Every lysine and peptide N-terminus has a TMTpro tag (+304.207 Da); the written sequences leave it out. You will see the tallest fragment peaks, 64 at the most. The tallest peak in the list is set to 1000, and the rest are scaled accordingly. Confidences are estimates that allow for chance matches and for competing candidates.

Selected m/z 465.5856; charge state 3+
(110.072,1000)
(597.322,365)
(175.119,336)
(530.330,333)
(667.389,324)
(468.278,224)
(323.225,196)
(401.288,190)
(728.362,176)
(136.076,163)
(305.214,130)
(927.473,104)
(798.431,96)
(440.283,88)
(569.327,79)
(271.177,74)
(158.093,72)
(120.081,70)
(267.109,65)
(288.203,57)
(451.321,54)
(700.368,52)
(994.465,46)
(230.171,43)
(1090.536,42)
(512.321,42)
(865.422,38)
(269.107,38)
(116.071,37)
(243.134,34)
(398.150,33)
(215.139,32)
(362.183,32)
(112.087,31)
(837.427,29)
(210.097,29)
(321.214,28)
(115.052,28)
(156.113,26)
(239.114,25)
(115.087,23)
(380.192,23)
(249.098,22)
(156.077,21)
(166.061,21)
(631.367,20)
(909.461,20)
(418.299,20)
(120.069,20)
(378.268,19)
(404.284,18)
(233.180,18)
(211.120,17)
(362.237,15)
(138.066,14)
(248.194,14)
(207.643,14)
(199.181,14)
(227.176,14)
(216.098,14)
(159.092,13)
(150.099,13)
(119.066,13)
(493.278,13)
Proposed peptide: YEMHELLR
P(correct): 0.99
Chemical formula: C56[13C]7H100N14[15N]2O17S
Error: +0.1 ppm
Matched intensity: 84%
Backbone bonds with an ion: 7 of 7
From protein: Protein Z-dependent protease inhibitor (SERPINA10, Q9UK55)
Protein positions: 346-353
Observed mass: 1393.735 Da
Order taken from the database: none
Peak labels: 110.072 imm H, 112.087 imm R-17, 136.076 imm Y, 158.093 y1-17, 175.119 y1, 199.181 internal-LL-28, 215.139 internal-EL-28, 227.176 internal-LL, 239.114 internal-HE-28, 243.134 internal-EL, 249.098 internal-HE-18, 267.109 internal-HE, 269.107 internal-MH, 271.177 y2-17, 288.203 y2, 305.214 cleaved tag, 362.183 internal-HEL-18, 380.192 internal-HEL, 398.150 internal-EMH, 401.288 y3, 440.283 a1, 468.278 b1, 493.278 internal-HELL, 512.321 y4-18, 530.330 y4, 569.327 a2, 597.322 b2, 667.389 y5, 700.368 a3, 728.362 b3, 798.431 y6, 837.427 a4, 865.422 b4, 909.461 y7-18, 927.473 y7, 994.465 b5

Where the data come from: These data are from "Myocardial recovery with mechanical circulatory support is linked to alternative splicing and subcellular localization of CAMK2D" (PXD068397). Organism: Homo sapiens. For digestion, trypsin was used. Data acquired on Q Exactive HF-X. Charge deconvolution was applied to those fragments whose charge was readable.